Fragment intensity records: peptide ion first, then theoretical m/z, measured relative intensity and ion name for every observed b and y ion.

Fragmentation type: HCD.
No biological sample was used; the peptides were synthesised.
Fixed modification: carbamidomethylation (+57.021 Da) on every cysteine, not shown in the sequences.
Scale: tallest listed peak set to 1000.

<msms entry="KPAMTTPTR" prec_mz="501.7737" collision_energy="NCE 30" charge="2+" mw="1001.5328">
<mz_values>175.12 226.15 297.19 373.22 437.73 474.27 575.31 706.36 777.39 874.45</mz_values>
<intensity_values>92 133 30 66 515 70 188 272 475 1000</intensity_values>
<annotation>"y1" "b2" "b3" "y3" "y8(2+)" "y4" "y5" "y6" "y7" "y8"</annotation>
</msms>

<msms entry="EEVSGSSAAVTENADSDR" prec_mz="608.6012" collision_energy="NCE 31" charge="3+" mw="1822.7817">
<mz_values>175.12 259.09 377.18 492.20 563.24 677.28 747.32 806.33 818.35 907.38 917.42 1006.44 1077.48 1148.52</mz_values>
<intensity_values>363 354 121 633 479 892 145 512 306 1000 52 251 158 55</intensity_values>
<annotation>"y1" "b2" "y3" "y4" "y5" "y6" "b8" "y7" "b9" "y8" "b10" "y9" "y10" "y11"</annotation>
</msms>

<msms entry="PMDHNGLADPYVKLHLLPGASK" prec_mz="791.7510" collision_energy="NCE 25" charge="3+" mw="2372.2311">
<mz_values>147.11 234.14 459.26 468.29 481.19 532.33 595.23 685.42 711.93 776.38 822.48 844.91 890.01 901.46 947.03 951.40 958.00 1015.56 1070.55</mz_values>
<intensity_values>141 135 343 60 56 66 80 84 1000 134 169 90 115 106 112 444 277 77 76</intensity_values>
<annotation>"y1" "y2" "y5" "y9(2+)" "b4" "y10(2+)" "b5" "y7" "y13(2+)" "b14(2+)" "y8" "b15(2+)" "y17(2+)" "b16(2+)" "y18(2+)" "b9" "b17(2+)" "y19(2+)" "b20(2+)"</annotation>
</msms>

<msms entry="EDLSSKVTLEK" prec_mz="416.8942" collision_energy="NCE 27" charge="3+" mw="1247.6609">
<mz_values>147.11 195.12 245.08 245.65 276.16 295.18 358.16 359.23 389.24 402.74 445.19 446.26 490.29 502.80 560.32 589.36 717.45 804.48 891.51</mz_values>
<intensity_values>163 4 38 26 98 7 6 99 104 257 5 1000 296 189 94 219 58 38 36</intensity_values>
<annotation>"y1" "y3(2+)" "b2" "y4(2+)" "y2" "y5(2+)" "b3" "y6(2+)" "y3" "y7(2+)" "b4" "y8(2+)" "y4" "y9(2+)" "y10(2+)" "y5" "y6" "y7" "y8"</annotation>
</msms>